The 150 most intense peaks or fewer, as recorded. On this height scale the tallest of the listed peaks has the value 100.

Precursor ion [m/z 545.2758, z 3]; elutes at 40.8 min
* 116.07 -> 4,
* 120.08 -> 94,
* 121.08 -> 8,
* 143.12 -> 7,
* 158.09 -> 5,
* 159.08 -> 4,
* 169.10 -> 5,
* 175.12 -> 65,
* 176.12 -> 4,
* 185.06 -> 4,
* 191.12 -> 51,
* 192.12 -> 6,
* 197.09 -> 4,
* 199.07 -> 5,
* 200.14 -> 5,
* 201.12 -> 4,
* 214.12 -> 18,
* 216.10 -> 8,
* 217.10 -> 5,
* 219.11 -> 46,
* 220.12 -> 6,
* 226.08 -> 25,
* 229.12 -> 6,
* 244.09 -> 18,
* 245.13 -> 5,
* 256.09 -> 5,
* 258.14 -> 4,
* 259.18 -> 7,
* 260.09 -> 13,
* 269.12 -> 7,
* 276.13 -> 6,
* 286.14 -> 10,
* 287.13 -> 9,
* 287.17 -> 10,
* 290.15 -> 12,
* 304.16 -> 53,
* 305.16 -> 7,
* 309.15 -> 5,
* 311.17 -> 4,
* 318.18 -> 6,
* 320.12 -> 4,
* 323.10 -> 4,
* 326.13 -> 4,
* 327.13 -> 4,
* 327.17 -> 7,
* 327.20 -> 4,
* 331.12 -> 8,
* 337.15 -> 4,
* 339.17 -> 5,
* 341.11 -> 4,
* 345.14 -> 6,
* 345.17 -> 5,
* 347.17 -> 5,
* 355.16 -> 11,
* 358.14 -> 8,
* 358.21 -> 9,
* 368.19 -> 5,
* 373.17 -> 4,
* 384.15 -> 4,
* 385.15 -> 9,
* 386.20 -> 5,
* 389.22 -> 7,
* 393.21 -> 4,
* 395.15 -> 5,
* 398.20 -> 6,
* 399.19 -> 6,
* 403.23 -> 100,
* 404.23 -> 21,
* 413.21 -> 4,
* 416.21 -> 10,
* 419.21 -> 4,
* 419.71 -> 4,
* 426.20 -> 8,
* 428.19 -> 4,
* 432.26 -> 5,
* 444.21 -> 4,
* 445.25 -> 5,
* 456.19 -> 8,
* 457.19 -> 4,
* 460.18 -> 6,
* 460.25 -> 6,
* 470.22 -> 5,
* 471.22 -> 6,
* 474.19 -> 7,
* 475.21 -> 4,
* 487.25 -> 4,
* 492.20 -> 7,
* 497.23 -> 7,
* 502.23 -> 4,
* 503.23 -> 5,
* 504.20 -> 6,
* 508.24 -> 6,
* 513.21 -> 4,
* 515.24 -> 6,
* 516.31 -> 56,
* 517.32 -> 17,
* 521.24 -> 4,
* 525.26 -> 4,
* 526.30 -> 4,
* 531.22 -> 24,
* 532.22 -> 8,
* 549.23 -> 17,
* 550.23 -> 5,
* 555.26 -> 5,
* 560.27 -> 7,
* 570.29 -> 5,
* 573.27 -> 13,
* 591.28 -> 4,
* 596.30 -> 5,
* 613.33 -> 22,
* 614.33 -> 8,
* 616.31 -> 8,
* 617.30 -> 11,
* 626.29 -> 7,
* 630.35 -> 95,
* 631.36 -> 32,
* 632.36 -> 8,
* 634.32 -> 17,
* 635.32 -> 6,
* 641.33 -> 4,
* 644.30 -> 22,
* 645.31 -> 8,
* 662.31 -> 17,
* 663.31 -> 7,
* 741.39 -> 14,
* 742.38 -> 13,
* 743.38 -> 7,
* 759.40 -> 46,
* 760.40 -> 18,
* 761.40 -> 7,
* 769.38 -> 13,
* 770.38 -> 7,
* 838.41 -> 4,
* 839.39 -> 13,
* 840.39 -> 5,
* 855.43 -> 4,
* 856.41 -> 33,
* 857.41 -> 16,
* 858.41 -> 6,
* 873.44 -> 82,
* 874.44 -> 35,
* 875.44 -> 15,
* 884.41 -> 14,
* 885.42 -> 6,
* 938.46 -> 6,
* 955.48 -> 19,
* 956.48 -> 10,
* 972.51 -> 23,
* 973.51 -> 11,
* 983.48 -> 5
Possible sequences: {"FAASDGIVNENLVER": "secure, 99%"}
Molecular formula: C70H112N20O25
Residues whose order the peaks leave open: F1-A2, S4-D5
Assignments: y(3) (403.23); y(5) (630.35); imm(F) (120.08); y(7) (873.44); y(1) (175.12); y(4) (516.31); y(2) (304.16); a(2) (191.12); y(6) (759.40); b(2) (219.11); y(7) 13C (874.44); y(7)-NH3 (856.41); y(5) 13C (631.36); internal-NE-H2O (226.08); b(6)-H2O (531.22); y(8) (972.51); y(5)-NH3 (613.33); b(7)-H2O (644.30); y(3) 13C (404.23); y(8)-NH3 (955.48); y(6) 13C (760.40); internal-NE (244.09); internal-VN (214.12); b(7) (662.31); y(4) 13C (517.32); b(6) (549.23); a(7) (634.32); y(7)-NH3 13C (857.41); y(7) 13C2 (875.44); y(6)-H2O (741.39); internal-SDG (260.09); b(3) (290.15); y(8) 13C (973.51); y(8)-NH3 13C (956.48); y(2)-NH3 (287.13); b(6)-H2O 13C (532.22); imm(F) 13C (121.08); internal-ASDG (331.12); y(5) 13C2 (632.36); internal-NEN (358.14); y(5)-NH3 13C (614.33); internal-NE-CO (216.10); b(7)-H2O 13C (645.31); b(7) 13C (663.31); b(5) (492.20); y(6) 13C2 (761.40); y(2) 13C (305.16); b(5)-H2O (474.19); a(2) 13C (192.12); a(7) 13C (635.32); internal-VE (229.12); internal-NENL (471.22); y(7)-NH3 13C2 (858.41); internal-AASD (345.14); b(2) 13C (220.12); y(3)-NH3 (386.20); b(6) 13C (550.23); y(1)-NH3 (158.09); internal-VE-CO (201.12); internal-AS (159.08); internal-SDGI (373.17); a(6) (521.24); y(7)-H2O (855.43); internal-IVN (327.20); y(1) 13C (176.12)

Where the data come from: Organism(s): Homo sapiens. Fragmented by HCD.